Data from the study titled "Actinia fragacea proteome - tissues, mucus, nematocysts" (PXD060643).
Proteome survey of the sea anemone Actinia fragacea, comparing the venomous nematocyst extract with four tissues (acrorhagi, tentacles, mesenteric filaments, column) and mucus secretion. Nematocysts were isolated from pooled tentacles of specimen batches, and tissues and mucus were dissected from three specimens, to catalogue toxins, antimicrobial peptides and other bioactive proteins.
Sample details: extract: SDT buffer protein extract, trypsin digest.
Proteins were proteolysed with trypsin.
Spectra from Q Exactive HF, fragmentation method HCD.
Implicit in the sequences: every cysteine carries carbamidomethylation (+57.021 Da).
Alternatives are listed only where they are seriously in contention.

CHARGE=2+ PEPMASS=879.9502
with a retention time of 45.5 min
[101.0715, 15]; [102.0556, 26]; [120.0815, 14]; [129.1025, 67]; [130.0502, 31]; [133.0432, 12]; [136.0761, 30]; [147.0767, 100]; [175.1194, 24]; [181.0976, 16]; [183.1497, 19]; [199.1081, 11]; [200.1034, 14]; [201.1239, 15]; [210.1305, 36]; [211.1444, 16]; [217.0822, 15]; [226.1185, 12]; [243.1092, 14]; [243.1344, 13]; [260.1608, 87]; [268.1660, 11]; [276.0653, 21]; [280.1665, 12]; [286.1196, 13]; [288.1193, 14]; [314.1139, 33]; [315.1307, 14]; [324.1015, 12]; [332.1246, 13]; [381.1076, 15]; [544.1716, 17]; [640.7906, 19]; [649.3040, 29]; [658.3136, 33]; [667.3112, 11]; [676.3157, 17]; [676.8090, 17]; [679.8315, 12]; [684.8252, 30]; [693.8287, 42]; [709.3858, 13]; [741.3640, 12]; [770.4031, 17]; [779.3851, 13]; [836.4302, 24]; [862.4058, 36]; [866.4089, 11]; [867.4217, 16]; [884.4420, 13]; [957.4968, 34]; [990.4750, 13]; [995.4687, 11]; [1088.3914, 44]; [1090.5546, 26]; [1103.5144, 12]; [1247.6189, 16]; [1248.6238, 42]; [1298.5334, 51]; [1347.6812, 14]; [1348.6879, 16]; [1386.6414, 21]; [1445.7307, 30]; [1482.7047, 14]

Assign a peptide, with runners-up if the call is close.
QADLDKVNQSSEALLQ - 99%

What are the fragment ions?
101.0715: a1, 102.0556: Imm-E, 130.0502: y1-NH3, 147.0767: y1, 200.1034: b2, 243.1344: y2-NH3, 260.1608: y2, 288.1193: internal-SEA, 315.1307: b3, 649.3040: b12-H2O++, 658.3136: b12++, 684.8252: b13-H2O++, 693.8287: b13++, 741.3640: b14-H2O++, 770.4031: b7, 867.4217: b8-NH3, 884.4420: b8, 1386.6414: b13, 1482.7047: b14-NH3

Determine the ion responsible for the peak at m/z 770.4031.
The peak at m/z 770.4031 is b7: the first 7 residues (QADLDKV), charge 1+.

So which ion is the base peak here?
m/z 147.0767 is assigned as y1, that is, the last residue (Q), charge 1+.

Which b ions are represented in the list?
b2, b3, b7, b8, b12 and b13.

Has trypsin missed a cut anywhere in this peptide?
1 in total, after K6.